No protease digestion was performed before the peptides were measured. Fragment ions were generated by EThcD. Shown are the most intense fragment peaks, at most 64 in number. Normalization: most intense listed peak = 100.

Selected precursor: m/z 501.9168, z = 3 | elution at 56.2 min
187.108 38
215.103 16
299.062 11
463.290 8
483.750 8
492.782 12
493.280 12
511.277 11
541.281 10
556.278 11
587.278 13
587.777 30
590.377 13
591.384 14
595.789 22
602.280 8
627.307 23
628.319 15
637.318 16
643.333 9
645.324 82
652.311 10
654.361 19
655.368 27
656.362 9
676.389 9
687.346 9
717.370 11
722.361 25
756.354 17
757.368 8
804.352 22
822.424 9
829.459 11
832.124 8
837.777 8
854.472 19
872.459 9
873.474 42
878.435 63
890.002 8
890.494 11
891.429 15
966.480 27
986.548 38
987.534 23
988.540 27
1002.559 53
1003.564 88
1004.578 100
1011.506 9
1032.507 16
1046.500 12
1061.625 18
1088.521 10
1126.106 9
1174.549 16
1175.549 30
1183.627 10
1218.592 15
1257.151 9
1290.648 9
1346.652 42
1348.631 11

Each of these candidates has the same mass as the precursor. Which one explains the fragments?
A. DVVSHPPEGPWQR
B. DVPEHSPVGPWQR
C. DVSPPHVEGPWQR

It is A, DVVSHPPEGPWQR. b, y, c and z ions matched: 15 for A, 9 for B and 10 for C.

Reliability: almost certain, 99%
Fragment assignments:
187.11 → a2
215.10 → b2
483.75 → y8^2
587.28 → y10-NH3^2
587.78 → z10^2
595.79 → y10^2
627.31 → z5
628.32 → z5+H
637.32 → z11^2
643.33 → y5
645.32 → y11^2
756.35 → z6
757.37 → z6+H
878.44 → c8
966.48 → y8
1032.51 → c10
1088.52 → z9+H
1174.55 → z10
1218.59 → c11
1346.65 → c12